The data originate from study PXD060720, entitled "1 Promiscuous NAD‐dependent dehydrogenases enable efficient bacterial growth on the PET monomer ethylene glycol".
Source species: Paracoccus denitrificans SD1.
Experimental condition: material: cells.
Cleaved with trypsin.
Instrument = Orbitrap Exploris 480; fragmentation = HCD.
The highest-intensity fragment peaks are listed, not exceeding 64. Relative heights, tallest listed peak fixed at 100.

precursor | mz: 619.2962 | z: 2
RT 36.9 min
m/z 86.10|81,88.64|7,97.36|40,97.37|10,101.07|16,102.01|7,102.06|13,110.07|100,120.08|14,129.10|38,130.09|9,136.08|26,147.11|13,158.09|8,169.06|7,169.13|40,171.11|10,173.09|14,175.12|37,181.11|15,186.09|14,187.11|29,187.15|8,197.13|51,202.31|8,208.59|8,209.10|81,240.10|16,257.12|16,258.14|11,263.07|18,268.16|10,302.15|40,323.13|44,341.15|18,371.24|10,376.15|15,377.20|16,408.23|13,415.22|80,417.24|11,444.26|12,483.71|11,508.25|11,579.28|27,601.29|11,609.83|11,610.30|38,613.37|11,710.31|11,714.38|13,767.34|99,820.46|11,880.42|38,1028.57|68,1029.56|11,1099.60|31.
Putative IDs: {"QGATLGMAMTEK": "99%"}
Modifications: none | Theoretical neutral mass: 1236.5842 Da | Precursor mass error: -5.2 ppm | Cleavages seen: 9 of 11 | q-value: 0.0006 | Neutral mass: 1236.578 Da
Fragment ions:
m/z 86.10|81 imm L/I,88.64|7 none,97.36|40 none,97.37|10 none,101.07|16 a1,102.01|7 none,102.06|13 imm E,110.07|100 none,120.08|14 none,129.10|38 y1-H2O,130.09|9 y1-NH3,136.08|26 none,147.11|13 y1,158.09|8 a2,169.06|7 b2-NH3,169.13|40 none,171.11|10 none,173.09|14 none,175.12|37 none,181.11|15 none,186.09|14 b2,187.11|29 none,187.15|8 none,197.13|51 none,202.31|8 none,208.59|8 none,209.10|81 none,240.10|16 b3-NH3,257.12|16 b3,258.14|11 y2-H2O,263.07|18 none,268.16|10 none,302.15|40 int(LGM),323.13|44 none,341.15|18 b4-NH3,371.24|10 none,376.15|15 none,377.20|16 y3,408.23|13 none,415.22|80 none,417.24|11 none,444.26|12 none,483.71|11 none,508.25|11 y4,579.28|27 y5,601.29|11 none,609.83|11 none,610.30|38 p-H2O++,613.37|11 none,710.31|11 y6,714.38|13 none,767.34|99 y7,820.46|11 none,880.42|38 y8,1028.57|68 none,1029.56|11 none,1099.60|31 none.